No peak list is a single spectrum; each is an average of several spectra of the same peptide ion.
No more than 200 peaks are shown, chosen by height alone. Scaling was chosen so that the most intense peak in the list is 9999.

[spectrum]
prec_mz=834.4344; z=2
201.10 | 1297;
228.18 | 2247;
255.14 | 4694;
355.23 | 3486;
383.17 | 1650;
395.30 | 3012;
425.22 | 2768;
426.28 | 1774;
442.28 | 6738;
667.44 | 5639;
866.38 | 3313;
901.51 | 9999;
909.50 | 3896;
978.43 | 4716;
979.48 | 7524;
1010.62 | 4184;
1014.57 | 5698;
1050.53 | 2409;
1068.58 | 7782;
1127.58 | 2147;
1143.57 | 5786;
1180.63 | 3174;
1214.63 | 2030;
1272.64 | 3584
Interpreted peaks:
- 667.44: y6
- 909.50: y8 +EL
- 1010.62: y9 +T
- 201.10: y2-NH3
- 1050.53: y10-NH3
- 442.28: a5
Assignment: GELGIMGTELNSEL[Label:13C(6)]AK
How sure: 0.60
Close rivals: GLPEGAEIAVQLEGER - 0.15
Different peptides fit this precursor.

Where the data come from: The sample analysed here came from Escherichia coli. Peptides were fragmented with HCD. Expect fragment mass errors of up to 0.5 m/z.